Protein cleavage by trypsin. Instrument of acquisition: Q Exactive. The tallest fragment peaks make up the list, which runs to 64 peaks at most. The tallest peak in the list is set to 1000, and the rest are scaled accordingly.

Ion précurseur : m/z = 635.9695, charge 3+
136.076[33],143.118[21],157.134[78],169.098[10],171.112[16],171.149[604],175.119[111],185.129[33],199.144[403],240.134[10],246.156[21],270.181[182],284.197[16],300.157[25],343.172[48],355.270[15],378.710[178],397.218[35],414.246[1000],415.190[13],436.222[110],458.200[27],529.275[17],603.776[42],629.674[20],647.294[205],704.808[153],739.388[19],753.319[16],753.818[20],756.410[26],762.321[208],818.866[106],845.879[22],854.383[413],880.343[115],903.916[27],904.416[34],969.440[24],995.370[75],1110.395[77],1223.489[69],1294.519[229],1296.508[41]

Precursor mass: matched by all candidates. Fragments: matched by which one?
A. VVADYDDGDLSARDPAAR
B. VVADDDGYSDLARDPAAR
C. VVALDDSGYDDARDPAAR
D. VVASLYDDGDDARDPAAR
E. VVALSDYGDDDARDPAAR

C, which is VVALDDSGYDDARDPAAR.

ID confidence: 99%
Peak identities: Imm-Y 136.076 | int VA-28 143.118 | int AL-28 157.134 | int PA 169.098 | int VA 171.112 | a2 171.149 | y1 175.119 | int AL 185.129 | b2 199.144 | int PAA 240.134 | y2 246.156 | b3 270.181 | int VAL 284.197 | int ALD 300.157 | int DAR 343.172 | y7^2 378.710 | y4-17 397.218 | y4 414.246 | y8^2 436.222 | int DDAR 458.200 | y5 529.275 | y11^2 603.776 | y12^2 647.294 | y13^2 704.808 | y14-18^2 753.319 | y14-18^2 M+1 753.818 | y7 756.410 | y14^2 762.321 | y15^2 818.866 | y16^2 854.383 | y17^2 903.916 | y17^2 M+1 904.416 | y9-17 969.440